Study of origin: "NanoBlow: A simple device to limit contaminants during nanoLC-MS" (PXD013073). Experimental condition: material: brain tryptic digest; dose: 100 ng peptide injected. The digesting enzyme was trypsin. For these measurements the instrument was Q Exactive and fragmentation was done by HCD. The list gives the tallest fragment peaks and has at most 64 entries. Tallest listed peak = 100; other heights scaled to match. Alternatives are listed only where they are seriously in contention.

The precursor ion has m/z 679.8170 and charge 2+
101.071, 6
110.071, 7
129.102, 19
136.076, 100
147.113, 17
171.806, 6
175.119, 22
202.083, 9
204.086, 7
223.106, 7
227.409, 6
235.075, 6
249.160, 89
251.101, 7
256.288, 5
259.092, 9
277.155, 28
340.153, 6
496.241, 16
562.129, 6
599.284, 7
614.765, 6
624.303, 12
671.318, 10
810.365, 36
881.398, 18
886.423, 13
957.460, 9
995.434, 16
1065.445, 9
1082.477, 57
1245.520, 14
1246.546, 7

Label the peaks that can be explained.
Imm-Y at 136.08, a2+ at 249.16, y10+ at 1082.48, y7+ at 810.37, b2+ at 277.16, y1-H2O+ at 129.10, y8+ at 881.40, y1+ at 147.11, y9+ at 995.43, y4+ at 496.24, y5+ at 624.30, int. SN at 202.08, y10-NH3+ at 1065.45, int. YS at 251.10, y11-NH3++ at 614.77, Imm-Q at 101.07

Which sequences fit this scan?
IYSNAGEQSFDK
Estimated confidence: 0.99

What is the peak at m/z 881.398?
At m/z 881.398: y8+, corresponding to the last 8 residues (AGEQSFDK), charge 1+.